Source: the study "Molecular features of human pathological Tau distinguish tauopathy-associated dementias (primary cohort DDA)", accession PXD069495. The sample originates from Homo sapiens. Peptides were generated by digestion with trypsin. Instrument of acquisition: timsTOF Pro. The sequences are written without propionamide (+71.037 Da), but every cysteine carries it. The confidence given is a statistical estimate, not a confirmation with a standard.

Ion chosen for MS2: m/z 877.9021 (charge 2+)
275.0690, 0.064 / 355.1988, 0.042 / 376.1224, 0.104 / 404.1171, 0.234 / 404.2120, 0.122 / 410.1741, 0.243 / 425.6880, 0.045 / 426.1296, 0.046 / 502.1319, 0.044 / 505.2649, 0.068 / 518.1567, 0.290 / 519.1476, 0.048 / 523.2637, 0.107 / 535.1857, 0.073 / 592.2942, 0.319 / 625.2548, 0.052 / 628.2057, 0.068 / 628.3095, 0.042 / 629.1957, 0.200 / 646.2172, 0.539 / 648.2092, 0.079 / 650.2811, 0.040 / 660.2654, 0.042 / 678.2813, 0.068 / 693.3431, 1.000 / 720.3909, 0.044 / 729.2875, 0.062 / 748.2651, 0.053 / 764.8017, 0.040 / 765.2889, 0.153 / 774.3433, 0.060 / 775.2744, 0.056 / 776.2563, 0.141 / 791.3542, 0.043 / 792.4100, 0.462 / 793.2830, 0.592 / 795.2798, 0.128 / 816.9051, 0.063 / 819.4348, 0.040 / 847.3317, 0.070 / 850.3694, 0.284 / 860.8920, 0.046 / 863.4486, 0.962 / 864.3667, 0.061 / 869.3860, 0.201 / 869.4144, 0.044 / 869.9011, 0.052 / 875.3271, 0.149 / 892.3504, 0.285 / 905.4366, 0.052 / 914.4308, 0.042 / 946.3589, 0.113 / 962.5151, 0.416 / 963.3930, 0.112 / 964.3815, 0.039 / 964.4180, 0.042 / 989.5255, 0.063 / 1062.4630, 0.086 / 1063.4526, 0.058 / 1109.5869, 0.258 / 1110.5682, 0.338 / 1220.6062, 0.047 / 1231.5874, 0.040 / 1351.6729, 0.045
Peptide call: unassigned